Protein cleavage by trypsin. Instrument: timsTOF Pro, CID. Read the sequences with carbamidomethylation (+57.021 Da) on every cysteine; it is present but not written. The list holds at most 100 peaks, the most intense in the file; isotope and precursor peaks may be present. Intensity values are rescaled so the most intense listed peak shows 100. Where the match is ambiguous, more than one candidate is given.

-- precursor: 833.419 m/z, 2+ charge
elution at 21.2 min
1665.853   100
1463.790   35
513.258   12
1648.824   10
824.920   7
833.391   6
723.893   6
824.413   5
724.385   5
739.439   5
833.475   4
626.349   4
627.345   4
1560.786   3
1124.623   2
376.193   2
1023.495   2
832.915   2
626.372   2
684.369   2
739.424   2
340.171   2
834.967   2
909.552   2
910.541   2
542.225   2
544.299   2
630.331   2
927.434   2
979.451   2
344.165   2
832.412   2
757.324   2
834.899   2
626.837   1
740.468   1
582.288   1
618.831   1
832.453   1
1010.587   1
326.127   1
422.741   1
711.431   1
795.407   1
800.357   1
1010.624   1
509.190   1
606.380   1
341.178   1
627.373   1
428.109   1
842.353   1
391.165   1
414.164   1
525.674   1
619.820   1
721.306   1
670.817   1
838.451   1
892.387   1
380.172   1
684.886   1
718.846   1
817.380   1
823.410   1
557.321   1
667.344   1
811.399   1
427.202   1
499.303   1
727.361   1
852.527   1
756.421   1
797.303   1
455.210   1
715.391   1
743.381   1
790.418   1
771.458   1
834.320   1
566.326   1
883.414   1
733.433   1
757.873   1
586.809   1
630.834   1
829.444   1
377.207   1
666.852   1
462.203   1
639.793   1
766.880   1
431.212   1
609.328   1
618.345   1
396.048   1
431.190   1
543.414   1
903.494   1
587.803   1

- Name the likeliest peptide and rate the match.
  {"SDPNQNTGIIIHNSR": "near certain, 99%"}

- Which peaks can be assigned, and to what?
  precursor 1665.853
y13 1463.790
y4 513.258
precursor-NH3^2+ 824.920
y13-NH3^2+ 723.893
precursor-H2O^2+ 824.413
y5 626.349
y14-H2O 1560.786
y10 1124.623
y3 376.193
b10-NH3 1023.495
y6 739.424
y8 909.552
b5 542.225
b9 927.434
b7 757.324
y11^2+ 626.837
y9 1010.587
b4 414.164
y7 852.527
b8-NH3 797.303
y11-NH3^2+ 618.345

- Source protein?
  Probable pectinesterase/pectinesterase inhibitor 17 (PME17, O22149), residues 384 to 398; the same sequence is also encoded elsewhere (other genes: 1).

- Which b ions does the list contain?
  b4, b5, b7 and b9.